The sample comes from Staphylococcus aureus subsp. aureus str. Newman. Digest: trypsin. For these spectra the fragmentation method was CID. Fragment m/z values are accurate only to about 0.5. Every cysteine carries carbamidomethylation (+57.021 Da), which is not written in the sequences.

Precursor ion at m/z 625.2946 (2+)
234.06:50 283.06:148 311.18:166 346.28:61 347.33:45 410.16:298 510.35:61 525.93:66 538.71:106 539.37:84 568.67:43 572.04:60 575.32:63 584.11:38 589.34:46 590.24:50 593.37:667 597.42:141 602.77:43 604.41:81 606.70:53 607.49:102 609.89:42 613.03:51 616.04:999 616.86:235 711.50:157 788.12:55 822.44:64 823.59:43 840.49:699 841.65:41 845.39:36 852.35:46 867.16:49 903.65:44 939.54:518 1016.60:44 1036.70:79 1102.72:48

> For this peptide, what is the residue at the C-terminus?
Lysine, i.e. K.

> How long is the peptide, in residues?
10 residues long.

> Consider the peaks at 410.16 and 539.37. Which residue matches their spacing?
The interval measures 129.21 and matches glutamate (E), residue mass 129.04.

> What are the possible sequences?
  M(ox)YVENSYLSK: 0.99

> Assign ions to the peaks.
234.06 (y2); 283.06 (a2); 311.18 (b2); 410.16 (b3); 510.35 (y4); 539.37 (b4); 597.42 (y5); 616.04 (precursor-H2O²⁺); 711.50 (y6); 822.44 (y7-H2O); 823.59 (y7-H2O isotope); 840.49 (y7); 841.65 (y7 isotope); 939.54 (y8); 1016.60 (b8); 1102.72 (y9)

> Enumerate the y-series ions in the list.
y2, y4, y5, y6, y7, y8 and y9.

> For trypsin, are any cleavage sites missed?
Missed cleavages: none.

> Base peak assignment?
Peak at m/z 616.04, assigned precursor-H2O²⁺: the whole peptide after loss of water.

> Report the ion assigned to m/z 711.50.
The ion y6 accounts for m/z 711.50: the last 6 residues (NSYLSK), charge 1+.